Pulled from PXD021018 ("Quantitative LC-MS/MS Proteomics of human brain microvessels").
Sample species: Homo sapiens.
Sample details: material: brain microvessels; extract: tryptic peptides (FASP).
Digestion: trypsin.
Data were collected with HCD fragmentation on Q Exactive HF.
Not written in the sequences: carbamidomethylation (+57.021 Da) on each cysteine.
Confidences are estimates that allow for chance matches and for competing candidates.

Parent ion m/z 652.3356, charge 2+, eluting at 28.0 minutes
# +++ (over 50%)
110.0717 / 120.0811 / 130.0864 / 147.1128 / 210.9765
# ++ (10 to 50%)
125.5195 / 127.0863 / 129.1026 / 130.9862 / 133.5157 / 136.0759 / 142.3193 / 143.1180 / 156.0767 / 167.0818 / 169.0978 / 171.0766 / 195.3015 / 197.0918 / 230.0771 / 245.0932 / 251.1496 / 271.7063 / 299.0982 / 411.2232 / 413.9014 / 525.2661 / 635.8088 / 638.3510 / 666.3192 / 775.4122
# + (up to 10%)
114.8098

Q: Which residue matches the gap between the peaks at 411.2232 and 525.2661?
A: Gap of 114.0429 observed, consistent with residue mass 114.0429 for asparagine (N).

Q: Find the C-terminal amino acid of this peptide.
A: Lysine, written K.

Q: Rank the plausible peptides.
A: VNDSLHLNYTK [0.99]

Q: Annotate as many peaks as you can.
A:
mz,ion
147.1128,y1
411.2232,y3
525.2661,y4
638.3510,y5
775.4122,y6
666.3192,b6
129.1026,y1-H2O
130.0864,y1-NH3
197.0918,b2-NH3
230.0771,internal-ND
251.1496,internal-LH
110.0717,imm H
136.0759,imm Y

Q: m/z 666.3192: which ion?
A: The ion b6 accounts for m/z 666.3192: the first 6 residues (VNDSLH), charge 1+.